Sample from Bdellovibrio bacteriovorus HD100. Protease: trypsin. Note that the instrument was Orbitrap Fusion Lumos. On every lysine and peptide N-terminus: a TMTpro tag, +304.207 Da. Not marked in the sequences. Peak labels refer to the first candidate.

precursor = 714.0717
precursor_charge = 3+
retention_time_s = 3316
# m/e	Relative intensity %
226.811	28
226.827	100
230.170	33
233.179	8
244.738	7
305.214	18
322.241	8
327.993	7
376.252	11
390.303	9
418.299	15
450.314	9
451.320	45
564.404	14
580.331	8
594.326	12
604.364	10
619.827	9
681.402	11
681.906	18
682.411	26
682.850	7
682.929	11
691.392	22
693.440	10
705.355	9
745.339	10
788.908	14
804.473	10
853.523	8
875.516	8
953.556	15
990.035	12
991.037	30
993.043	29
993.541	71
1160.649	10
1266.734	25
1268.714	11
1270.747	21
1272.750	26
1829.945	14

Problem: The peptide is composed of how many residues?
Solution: Residue count: 13.

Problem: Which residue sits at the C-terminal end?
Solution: Residue: lysine (K).

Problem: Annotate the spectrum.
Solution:
- 451.320: y1 +K
- 564.404: y2 +L
- 693.440: y3 +E
- 953.556: y5 +PY
- 418.299: b1 +I
- 604.364: b3 +AD
- 594.326: b8++
- 788.908: b11++ +PYE
- 390.303: a1
- 305.214: intact tag

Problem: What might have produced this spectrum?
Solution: {"IADRNAQNPYELK": "99%"}

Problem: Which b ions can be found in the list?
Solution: b1, b3, b8 and b11.

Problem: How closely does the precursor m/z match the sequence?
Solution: Against the calculated m/z of 714.0717, the error is 0.0 ppm.

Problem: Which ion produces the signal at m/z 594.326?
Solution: Peak m/z 594.326 -> b8++: the first 8 residues (IADRNAQN), charge 2+.

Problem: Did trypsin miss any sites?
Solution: 1 (after R4).